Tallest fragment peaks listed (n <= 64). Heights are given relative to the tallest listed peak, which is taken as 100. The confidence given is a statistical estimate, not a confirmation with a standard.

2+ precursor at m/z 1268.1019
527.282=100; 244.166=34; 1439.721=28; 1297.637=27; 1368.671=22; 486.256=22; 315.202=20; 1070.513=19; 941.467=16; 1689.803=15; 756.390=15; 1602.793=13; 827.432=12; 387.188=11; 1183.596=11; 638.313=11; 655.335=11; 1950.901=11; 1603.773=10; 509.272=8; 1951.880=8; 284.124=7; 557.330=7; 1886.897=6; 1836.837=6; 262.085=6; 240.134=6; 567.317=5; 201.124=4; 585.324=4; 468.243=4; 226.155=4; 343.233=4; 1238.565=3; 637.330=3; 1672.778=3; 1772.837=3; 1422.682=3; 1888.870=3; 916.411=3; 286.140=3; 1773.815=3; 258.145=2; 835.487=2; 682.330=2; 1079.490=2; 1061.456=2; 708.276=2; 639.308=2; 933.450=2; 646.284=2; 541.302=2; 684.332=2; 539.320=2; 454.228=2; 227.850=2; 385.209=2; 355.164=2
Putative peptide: VTGLDVNM[Oxidation]SYAANLENATQPDAPK
ID confidence: 0.99
Formula: C107H171N29O40S; Backbone bonds with an ion: 19 of 23; From protein: Pyruvate dehydrogenase complex, E1 component, pyruvate dehydrogenase, beta subunit (pdhB, Q1D8Y7); Position in protein: 291-314; Stretches of unproven order: V1-T2, L4-D5, P20-D21, P23-K24
Peak labels: 201.124 [b2], 226.155 [y2-H2O], 240.134 [b3-H2O], 244.166 [y2], 258.145 [b3], 262.085 [NM[Oxidation] internal], 284.124 [PDA internal], 286.140 [GLD internal], 315.202 [y3], 385.209 [GLDV internal], 387.188 [TGLD internal], 468.243 [b5-H2O], 486.256 [b5], 509.272 [y5-H2O], 527.282 [y5], 557.330 [a6], 567.317 [b6-H2O], 585.324 [b6], 637.330 [y6-H2O], 638.313 [y6-NH3], 655.335 [y6], 756.390 [y7], 827.432 [y8], 916.411 [b9-NH3], 941.467 [y9], 1070.513 [y10], 1183.596 [y11], 1238.565 [b12], 1297.637 [y12], 1368.671 [y13], 1422.682 [y14-NH3], 1439.721 [y14], 1602.793 [y15], 1672.778 [y16-NH3], 1689.803 [y16], 1772.837 [y17-CH4SO], 1836.837 [y17], 1886.897 [y18-CH4SO], 1950.901 [y18]

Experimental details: In terms of species, the sample is from Myxococcus xanthus DK 1622. Experimental condition: strain: DK1622 derivative. The digestion used trypsin. Mass spectrometer used: Q Exactive.